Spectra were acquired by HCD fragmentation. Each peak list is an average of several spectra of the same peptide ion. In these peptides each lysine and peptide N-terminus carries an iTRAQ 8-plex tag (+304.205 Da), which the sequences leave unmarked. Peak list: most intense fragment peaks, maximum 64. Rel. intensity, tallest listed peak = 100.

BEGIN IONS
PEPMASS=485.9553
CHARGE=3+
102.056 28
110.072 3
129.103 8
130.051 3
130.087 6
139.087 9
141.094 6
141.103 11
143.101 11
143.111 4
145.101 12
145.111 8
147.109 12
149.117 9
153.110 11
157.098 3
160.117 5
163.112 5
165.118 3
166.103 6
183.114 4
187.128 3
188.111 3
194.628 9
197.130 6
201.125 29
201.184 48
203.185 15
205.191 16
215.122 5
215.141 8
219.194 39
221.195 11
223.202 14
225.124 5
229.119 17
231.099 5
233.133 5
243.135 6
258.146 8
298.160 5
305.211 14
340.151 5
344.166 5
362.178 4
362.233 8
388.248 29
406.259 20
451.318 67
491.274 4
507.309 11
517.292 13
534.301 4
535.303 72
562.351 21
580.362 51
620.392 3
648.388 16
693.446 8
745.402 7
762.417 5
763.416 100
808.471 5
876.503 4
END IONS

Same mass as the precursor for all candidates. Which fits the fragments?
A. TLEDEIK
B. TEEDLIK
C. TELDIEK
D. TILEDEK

Best fit: C
b and y ions matched in the spectrum: 6 for A, 3 for B, 9 for C and 4 for D.

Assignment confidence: 99%
Fragment assignments: b4 = 763.416, b2 = 535.303, y1 = 451.318, y2 = 580.362, int. LD-CO = 201.125, E immonium = 102.056, y2-H2O = 562.351, b1 = 406.259, int. LD = 229.119, b3 = 648.388, intact tag = 305.211, b2-H2O = 517.292, a2 = 507.309, y3 = 693.446, int. EL-CO = 215.141, b4-H2O = 745.402, int. EL = 243.135, y4 = 808.471, int. EL-H2O = 225.124, b5 = 876.503, a3 = 620.392